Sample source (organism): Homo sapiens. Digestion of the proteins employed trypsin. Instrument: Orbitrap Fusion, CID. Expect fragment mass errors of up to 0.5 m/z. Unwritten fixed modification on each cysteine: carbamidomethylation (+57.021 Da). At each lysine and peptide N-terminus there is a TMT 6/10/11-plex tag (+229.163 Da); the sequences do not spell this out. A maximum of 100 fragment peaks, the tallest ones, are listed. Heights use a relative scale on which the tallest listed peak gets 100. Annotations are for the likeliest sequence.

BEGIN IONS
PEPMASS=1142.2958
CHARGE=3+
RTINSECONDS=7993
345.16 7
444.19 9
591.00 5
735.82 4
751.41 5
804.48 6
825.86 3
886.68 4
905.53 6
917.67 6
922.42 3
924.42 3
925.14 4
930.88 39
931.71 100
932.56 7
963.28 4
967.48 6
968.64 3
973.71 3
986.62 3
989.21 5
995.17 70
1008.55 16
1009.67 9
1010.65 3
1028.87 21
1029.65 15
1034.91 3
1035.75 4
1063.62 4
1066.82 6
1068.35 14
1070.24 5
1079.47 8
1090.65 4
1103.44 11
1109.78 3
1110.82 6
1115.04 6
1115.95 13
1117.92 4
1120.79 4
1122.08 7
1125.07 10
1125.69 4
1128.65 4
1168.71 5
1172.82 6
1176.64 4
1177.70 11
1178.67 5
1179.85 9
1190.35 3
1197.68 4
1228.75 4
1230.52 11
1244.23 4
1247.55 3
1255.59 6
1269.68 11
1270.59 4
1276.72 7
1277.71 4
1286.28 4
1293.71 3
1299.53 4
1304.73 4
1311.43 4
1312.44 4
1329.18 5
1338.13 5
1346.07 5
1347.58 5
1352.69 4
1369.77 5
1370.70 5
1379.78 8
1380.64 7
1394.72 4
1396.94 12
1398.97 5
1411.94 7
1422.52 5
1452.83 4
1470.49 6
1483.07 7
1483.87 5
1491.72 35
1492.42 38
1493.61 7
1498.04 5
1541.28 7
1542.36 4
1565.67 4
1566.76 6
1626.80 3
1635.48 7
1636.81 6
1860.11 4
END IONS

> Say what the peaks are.
b1 = 345.16, b2 = 444.19, b5 = 751.41, y5 = 804.48, y12^2 = 930.88, b7 = 967.48, b7 M+1 = 968.64, y14^2 = 1028.87, b8 = 1068.35, y15^2 = 1079.47, b17-H2O^2 or b17-NH3^2 = 1115.95, b17^2 = 1125.07, y8 = 1177.70, y8 M+1 = 1178.67, b9 = 1197.68, b11 = 1369.77, b11 M+1 = 1370.70, y23^2 = 1491.72, b13 = 1565.67, y12 = 1860.11

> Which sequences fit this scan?
DVPPLSETEATPVPIKDMEIAQTQK (99%)

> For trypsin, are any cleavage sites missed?
The number of missed sites is 1: after K16.